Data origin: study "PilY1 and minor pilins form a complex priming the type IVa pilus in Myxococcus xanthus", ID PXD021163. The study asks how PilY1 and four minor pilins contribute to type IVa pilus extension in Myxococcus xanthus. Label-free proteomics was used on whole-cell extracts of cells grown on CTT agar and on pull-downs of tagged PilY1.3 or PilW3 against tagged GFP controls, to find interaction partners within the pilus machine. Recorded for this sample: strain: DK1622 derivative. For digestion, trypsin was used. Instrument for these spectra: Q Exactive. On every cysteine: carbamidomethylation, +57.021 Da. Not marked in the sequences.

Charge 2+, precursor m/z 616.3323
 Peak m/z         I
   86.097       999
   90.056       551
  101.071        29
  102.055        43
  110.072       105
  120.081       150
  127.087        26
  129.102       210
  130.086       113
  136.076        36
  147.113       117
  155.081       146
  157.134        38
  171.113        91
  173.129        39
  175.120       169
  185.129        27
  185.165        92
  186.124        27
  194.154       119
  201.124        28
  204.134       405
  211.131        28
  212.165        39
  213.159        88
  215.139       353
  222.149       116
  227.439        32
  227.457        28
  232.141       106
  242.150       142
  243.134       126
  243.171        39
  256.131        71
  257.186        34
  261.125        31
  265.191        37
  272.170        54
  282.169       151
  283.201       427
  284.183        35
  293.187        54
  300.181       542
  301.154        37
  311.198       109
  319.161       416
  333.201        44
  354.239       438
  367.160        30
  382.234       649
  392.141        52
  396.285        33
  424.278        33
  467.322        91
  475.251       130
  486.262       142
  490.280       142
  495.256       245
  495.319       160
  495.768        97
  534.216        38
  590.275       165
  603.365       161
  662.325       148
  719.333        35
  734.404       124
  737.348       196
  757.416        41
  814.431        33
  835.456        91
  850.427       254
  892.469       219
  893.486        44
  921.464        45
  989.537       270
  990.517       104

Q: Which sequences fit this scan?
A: LEPGTMLAMLR
Probability correct: 0.99

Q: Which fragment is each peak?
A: 86.097 = immonium L/I, 215.139 = a2, 989.537 = y9, 892.469 = y8, 175.120 = y1, 603.365 = y5, 490.280 = y4, 486.262 = y9-18^2, 243.134 = b2, 734.404 = y6, 835.456 = y7, 256.131 = int(PGT), 102.055 = immonium E

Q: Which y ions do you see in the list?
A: y1, y4, y5, y6, y7, y8 and y9.